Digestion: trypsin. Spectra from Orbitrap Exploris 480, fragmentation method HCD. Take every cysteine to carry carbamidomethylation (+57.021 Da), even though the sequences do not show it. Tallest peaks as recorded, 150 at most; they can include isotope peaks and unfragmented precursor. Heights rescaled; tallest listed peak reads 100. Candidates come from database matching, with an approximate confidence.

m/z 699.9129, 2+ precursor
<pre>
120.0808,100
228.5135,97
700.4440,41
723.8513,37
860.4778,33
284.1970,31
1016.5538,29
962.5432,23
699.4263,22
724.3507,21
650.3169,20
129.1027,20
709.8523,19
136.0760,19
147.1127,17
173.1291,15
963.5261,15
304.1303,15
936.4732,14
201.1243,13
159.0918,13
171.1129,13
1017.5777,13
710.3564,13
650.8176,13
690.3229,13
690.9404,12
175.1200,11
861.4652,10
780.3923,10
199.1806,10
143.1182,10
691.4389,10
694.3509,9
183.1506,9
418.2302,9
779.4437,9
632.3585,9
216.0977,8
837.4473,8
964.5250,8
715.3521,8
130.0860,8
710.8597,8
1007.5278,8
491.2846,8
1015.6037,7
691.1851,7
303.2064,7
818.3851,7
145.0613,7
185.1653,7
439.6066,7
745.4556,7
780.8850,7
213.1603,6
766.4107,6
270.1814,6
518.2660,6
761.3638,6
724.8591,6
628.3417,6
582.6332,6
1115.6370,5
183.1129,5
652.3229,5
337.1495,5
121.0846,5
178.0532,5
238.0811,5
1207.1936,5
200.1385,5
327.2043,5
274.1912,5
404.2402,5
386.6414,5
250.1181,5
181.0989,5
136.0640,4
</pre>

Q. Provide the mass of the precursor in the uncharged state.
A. 1397.811 Da, the result of (m/z minus 1.00728) times 2.

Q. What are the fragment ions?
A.
mz,ion
147.11,y1 +K
303.21,y3 +GV
418.23,y4 +D
632.36,y6 +TL
745.46,y7 +L
860.48,y8 +N(deam)
1016.55,y10 +GV
1115.64,y11 +V
171.11,b2 +LG
284.20,b3 +L
129.10,y1-H2O
130.09,y1-NH3
143.12,a2

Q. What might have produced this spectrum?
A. LGLVGVN(deam)LTLDGVK
Chance of being right: 98%

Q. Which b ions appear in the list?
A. b2 and b3.

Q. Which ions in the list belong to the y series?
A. y1, y3, y4, y6, y7, y8, y10 and y11.

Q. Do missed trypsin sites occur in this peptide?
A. The peptide contains none.